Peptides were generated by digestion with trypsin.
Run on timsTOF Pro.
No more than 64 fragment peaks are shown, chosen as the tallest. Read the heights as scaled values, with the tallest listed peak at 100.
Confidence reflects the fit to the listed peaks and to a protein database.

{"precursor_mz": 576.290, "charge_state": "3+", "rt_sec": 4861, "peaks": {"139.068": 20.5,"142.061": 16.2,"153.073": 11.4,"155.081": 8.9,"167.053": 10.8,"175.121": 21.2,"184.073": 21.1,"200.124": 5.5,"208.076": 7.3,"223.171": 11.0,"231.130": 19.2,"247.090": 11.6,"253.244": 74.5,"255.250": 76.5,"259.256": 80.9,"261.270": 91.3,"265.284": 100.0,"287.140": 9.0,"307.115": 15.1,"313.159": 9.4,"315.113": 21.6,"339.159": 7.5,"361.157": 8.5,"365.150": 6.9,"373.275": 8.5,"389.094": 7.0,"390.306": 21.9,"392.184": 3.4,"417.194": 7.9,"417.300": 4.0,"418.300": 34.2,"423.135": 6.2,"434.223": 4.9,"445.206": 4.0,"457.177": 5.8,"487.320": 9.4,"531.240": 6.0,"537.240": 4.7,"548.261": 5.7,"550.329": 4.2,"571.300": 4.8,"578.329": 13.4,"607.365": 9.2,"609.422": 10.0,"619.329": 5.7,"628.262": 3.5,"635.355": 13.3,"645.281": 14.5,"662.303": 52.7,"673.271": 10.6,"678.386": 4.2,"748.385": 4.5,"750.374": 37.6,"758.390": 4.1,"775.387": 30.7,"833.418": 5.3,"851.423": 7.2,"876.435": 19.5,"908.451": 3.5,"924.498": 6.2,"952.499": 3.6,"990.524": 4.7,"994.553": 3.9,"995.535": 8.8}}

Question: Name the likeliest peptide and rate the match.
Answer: (tmtpro)-LC(cam)GDTTLNNMQR - high, 99%

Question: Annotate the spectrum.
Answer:
175.121	y1
434.223	y3
548.261	y4
662.303	y5
775.387	y6
876.435	y7
418.300	b1
578.329	b2
635.355	b3
750.374	b4
851.423	b5
417.194	y3-17
531.240	y4-17
645.281	y5-17
833.418	b5-18
390.306	a1
550.329	a2
607.365	a3

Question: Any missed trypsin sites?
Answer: No missed cleavages.

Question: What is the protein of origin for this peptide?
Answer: Importin-5 (Ipo5, A0A9J7F3T2), residues 237 to 248 (not unique: other genes encoding it, 2).

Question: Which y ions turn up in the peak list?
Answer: y1, y3, y4, y5, y6 and y7.